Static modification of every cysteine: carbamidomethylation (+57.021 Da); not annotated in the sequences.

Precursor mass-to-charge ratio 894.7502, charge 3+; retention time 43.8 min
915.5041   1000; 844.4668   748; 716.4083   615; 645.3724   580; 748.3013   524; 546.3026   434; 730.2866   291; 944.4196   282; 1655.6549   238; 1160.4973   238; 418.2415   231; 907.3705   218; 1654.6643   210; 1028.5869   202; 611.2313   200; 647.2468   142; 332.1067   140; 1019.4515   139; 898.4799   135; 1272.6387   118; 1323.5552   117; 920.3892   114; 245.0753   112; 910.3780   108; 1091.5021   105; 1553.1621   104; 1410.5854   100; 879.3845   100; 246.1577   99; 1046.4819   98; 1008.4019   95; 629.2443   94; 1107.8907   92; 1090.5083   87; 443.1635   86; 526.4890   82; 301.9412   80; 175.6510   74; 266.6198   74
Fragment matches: int DE = 245.0753 | y2+ = 246.1577 | y4+ = 418.2415 | b4-H2O+ = 443.1635 | y5+ = 546.3026 | b5-H2O+ = 629.2443 | y6+ = 645.3724 | b5+ = 647.2468 | y7+ = 716.4083 | b6-H2O+ = 730.2866 | b6+ = 748.3013 | y8+ = 844.4668 | y9-NH3+ = 898.4799 | y9+ = 915.5041 | b8+ = 944.4196 | y10+ = 1028.5869 | b10+ = 1160.4973 | b11+ = 1323.5552 | b12+ = 1410.5854 | b14+ = 1654.6643 | b14+ isotope = 1655.6549
Rank 1: EPM[+15.9949]SWTPVTDYSDEIAQAVQTAAR
Confidence: almost certain
Modifications: oxidation on M3 | Chemical formula: C115H176N30O42S | Monoisotopic mass: 2681.2279 Da | Error: +0.3 ppm | Matched intensity: 76% | Cleavages seen: 14 of 23 | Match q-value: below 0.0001 | Organism: Ferrimicrobium acidiphilum | Order taken from the database: E1-W5, P7-V8, T9-D10, D13-E14, T21-A22, A23-R24

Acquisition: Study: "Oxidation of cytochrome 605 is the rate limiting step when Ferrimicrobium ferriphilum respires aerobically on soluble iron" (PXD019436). The sample was taken from Ferrimicrobium acidiphilum DSM 19497. The sample: strain: DSM 19497; material: cells. Digestion was done with trypsin. Which instrument and fragmentation? Orbitrap Fusion and HCD.